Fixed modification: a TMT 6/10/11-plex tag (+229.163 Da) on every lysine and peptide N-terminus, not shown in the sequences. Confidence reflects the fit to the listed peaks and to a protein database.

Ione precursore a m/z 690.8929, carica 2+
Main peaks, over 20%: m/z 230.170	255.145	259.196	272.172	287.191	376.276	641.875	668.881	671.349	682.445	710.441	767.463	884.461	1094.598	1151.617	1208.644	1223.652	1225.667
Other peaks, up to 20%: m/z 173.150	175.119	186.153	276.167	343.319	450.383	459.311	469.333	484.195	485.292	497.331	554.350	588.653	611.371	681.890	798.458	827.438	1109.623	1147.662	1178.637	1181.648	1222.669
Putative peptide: GPLGGVGPGSTPR
Confidence in the match: 0.99
Elemental formula: C57[13C]4H102N17[15N]O18; Calculated monoisotopic mass: 1379.7724 Da; Precursor mass error: -0.8 ppm; Explained intensity: 52%; Cleavages seen: 8 of 12; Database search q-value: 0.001; Neutral mass: 1379.771 Da
Peak identities: 175.119 is y1, 230.170 is cleaved tag, 255.145 is y2-17, 259.196 is a1, 272.172 is y2, 287.191 is b1, 469.333 is a3, 497.331 is b3, 554.350 is b4, 611.371 is b5, 671.349 is y7, 681.890 is parent-18(2+), 682.445 is a6, 710.441 is b6, 767.463 is b7, 827.438 is y9, 884.461 is y10, 1094.598 is y12, 1109.623 is b11

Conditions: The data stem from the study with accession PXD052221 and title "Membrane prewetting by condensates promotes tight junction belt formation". In terms of species, the sample is from Canis lupus familiaris. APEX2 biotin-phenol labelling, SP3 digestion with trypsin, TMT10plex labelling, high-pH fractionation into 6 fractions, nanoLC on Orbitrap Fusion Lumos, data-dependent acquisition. Sample conditions: strain: MDCK-II. Enzymatic digestion was performed using trypsin. Instrument | Orbitrap Fusion Lumos.